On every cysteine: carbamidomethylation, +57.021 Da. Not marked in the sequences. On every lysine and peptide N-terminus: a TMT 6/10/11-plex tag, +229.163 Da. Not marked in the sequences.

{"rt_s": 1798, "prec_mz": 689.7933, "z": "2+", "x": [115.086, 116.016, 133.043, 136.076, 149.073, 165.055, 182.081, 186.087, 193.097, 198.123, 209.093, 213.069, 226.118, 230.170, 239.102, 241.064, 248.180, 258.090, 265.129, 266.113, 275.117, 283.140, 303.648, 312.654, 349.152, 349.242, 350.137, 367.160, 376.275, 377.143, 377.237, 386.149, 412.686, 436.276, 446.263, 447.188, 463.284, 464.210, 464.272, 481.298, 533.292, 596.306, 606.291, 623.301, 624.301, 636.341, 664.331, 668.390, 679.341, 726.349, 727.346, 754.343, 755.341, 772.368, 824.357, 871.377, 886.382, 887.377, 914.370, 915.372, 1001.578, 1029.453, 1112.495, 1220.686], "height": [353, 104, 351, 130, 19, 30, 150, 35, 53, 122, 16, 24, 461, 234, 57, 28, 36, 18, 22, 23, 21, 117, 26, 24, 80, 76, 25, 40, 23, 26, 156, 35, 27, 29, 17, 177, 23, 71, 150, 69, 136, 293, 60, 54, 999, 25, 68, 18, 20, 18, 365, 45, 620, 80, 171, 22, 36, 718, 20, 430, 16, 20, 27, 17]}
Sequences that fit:
1. FSCMCPQGY (0.99)
Modifications: only the fixed ones
Theoretical neutral mass: 1377.5719 Da
Error: +0.1 ppm
Neutral mass: 1377.572 Da
Order not fixed by the main ion series: none
Assignments: 182.081 is y1, 239.102 is y2, 367.160 is y3, 464.210 is y4, 377.237 is b1, 464.272 is b2, 624.301 is b3, 755.341 is b4, 915.372 is b5, 349.152 is y3-H2O, 350.137 is y3-NH3, 447.188 is y4-NH3, 446.263 is b2-H2O, 606.291 is b3-H2O, 349.242 is a1, 436.276 is a2, 596.306 is a3, 727.346 is a4, 887.377 is a5, 186.087 is int(QG), 198.123 is int(PQ-CO), 226.118 is int(PQ), 258.090 is int(CP), 283.140 is int(PQG), 386.149 is int(CPQ), 133.043 is Imm-C(cam), 136.076 is Imm-Y, 230.170 is cleaved tag

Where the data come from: Biological source: Homo sapiens. The sample: material: vitreous humor. Enzymatic digestion was performed using trypsin. Instrument: Orbitrap Exploris 480, HCD.